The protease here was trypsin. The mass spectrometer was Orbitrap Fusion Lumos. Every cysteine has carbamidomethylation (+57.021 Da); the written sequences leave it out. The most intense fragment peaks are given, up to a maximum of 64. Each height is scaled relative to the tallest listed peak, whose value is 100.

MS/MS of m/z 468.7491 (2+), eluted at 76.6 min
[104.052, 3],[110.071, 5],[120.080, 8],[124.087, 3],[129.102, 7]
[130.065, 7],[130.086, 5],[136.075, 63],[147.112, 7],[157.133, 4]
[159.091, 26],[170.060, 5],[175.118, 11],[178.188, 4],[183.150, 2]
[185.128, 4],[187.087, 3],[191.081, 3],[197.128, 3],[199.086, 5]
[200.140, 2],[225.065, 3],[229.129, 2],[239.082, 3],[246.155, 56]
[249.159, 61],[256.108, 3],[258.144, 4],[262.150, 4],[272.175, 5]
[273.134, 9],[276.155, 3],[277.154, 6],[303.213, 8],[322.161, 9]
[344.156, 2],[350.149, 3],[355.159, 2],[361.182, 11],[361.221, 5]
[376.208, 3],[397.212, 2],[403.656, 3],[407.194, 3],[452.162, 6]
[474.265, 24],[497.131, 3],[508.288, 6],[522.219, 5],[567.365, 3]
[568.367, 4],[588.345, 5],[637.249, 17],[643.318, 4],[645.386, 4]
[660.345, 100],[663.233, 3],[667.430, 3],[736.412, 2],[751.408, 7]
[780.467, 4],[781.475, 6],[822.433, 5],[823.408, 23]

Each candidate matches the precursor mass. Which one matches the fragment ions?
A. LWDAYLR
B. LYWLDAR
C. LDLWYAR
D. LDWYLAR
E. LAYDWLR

The peptide is LYWLDAR (B). The b and y ions that match come to 2 for A, 7 for B, 3 for C, 3 for D and 3 for E.

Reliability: very strong
Marked peaks: 136.075 imm(Y), 159.091 imm(W), 175.118 y1, 229.129 y2-NH3, 246.155 y2, 249.159 a2, 277.154 b2, 322.161 y5-NH3²⁺, 344.156 y3-NH3, 350.149 internal-YW, 361.182 y3, 474.265 y4, 643.318 y5-NH3, 660.345 y5, 823.408 y6